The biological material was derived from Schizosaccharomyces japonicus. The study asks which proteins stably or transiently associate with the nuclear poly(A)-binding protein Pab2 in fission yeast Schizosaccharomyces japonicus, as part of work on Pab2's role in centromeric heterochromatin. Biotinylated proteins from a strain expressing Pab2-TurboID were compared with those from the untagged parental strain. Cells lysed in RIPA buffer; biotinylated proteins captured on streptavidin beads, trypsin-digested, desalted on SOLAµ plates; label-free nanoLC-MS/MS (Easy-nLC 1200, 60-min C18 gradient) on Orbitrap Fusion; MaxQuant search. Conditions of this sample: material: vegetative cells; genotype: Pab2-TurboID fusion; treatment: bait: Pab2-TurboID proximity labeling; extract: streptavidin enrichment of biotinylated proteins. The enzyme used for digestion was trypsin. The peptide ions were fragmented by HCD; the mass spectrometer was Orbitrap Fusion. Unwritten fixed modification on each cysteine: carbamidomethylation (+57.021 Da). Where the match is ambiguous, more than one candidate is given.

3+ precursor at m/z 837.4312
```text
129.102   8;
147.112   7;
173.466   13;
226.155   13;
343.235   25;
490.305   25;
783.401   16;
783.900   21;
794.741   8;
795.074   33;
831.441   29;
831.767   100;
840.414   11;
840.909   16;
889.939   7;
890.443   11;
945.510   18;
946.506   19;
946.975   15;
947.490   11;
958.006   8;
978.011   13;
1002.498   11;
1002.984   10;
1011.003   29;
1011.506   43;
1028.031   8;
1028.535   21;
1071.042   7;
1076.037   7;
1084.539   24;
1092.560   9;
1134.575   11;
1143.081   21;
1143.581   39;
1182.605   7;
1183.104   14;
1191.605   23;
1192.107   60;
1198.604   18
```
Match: KPTETFQLPVEGAGSDVLEFPVK + a sodium ion in place of a proton (+21.982 Da) (site open) 90%
Precursor neutral mass: 2509.272 Da
Annotation: 147.112 -> y1 | 343.235 -> y3 | 490.305 -> y4 | 783.401 -> y15^2 | 1028.031 -> y19^2 | 1092.560 -> y20^2 | 1143.081 -> y21^2 | 1191.605 -> y22^2 | 794.741 -> y22^3 | 226.155 -> b2 | 945.510 -> b8 | 840.414 -> b16^2 | 889.939 -> b17^2 | 1011.003 -> b19^2 | 1084.539 -> b20^2 | 1182.605 -> b22^2 | 129.102 -> y1-H2O | 1134.575 -> y21-NH3^2 | 1183.104 -> y22-NH3^2 | 1002.498 -> b19-NH3^2 | 1076.037 -> b20-NH3^2 | 831.441 -> precursor-H2O^3 | 831.767 -> precursor-NH3^3 | 783.900 -> y15^2 iso1 | 840.909 -> b16^2 iso1 | 890.443 -> b17^2 iso1 | 946.506 -> b8 iso1 | 1011.506 -> b19^2 iso1 | 1143.581 -> y21^2 iso1 | 1192.107 -> y22^2 iso1